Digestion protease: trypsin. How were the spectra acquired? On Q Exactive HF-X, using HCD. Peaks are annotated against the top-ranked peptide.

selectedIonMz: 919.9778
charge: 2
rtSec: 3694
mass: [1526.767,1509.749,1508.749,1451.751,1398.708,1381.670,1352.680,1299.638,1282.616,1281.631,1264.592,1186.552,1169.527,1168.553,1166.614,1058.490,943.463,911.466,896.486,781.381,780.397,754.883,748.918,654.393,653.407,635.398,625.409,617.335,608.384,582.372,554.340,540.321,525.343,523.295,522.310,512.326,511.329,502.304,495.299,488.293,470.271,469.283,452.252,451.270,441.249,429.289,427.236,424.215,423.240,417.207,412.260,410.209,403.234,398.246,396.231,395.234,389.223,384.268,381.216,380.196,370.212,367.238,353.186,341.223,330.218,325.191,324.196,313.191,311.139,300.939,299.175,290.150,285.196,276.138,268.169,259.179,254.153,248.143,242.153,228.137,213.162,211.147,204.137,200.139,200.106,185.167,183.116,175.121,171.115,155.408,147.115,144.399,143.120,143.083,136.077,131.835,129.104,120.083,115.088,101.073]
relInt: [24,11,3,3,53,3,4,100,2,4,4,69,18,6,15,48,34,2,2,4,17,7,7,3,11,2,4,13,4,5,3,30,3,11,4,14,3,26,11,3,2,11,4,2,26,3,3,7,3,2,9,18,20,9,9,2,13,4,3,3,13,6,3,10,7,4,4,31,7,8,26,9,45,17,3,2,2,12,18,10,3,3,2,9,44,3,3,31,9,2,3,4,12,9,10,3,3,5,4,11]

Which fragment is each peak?
y_1 175.12
y_2 290.15
y_3 403.23
y_4 502.30
y_5 617.34
y_6 780.40
y_7 943.46
y_8 1058.49
y_9 1186.55
y_10 1299.64
y_11 1398.71
y_12 1526.77
b_2 143.08
b_3 200.11
b_4 313.19
b_5 441.25
b_6 540.32
b_7 653.41
y_9-NH3 1169.53
y_10-H2O 1281.63
y_10-NH3 1282.62
y_11-NH3 1381.67
y_12-H2O 1508.75
y_12-NH3 1509.75
y_12-H2O^2 754.88
b_5-H2O 423.24
b_6-H2O 522.31
b_6-NH3 523.30
b_7-H2O 635.40
a_2 115.09
a_4 285.20
a_6 512.33
a_7 625.41
precursor-NH3^2 911.47
int. GL-CO 143.12
int. GL 171.12
int. VL-CO 185.17
int. VL 213.16
int. QV 228.14
int. LQ 242.15
int. GLQ 299.18
int. LQV 341.22
int. AGLQ 370.21
int. GLQV 398.25
int. QVLQ 469.28
immonium Q 101.07
immonium Y 136.08

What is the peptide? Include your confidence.
AAGLQVLQDYYDVLDR
Probability correct: 99%

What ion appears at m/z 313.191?
The peak at m/z 313.191 comes from b_4, that is, the first 4 residues (AAGL), charge 1+.

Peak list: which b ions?
b2, b3, b4, b5, b6 and b7.

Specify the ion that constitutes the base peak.
m/z 1299.638 is labelled y_10, which refers to the last 10 residues (LQDYYDVLDR), charge 1+.